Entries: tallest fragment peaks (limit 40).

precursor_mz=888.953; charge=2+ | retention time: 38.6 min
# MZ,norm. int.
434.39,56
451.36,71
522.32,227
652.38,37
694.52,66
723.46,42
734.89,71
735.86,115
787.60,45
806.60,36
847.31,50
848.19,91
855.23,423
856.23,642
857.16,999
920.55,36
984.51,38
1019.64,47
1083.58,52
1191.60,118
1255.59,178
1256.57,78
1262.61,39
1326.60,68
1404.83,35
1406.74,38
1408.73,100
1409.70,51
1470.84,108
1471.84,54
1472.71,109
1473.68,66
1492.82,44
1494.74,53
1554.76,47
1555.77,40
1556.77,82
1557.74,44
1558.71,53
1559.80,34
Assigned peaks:
mz,ion
451.36,y1 +K[+304.2054]
522.32,y2 +A
694.52,y4 +GD
652.38,b2 +[+304.2054]-EW[+31.9898]
723.46,b3 +A
984.51,b5 +M[+15.9949]N
1083.58,b6 +V
1255.59,b8 +GD
1326.60,b9 +A
1256.57,b8 isotope
Best match: [+304.2054]-EW[+31.9898]AM[+15.9949]NVGDAK[+304.2054]
Confidence: 0.40
Alternative assignments: -

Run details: Source species: Rattus rattus. Protein digestion was performed with trypsin. Instrument = LTQ Orbitrap Velos; fragmentation = CID. The fragment scans are low resolution (about ±0.5 m/z).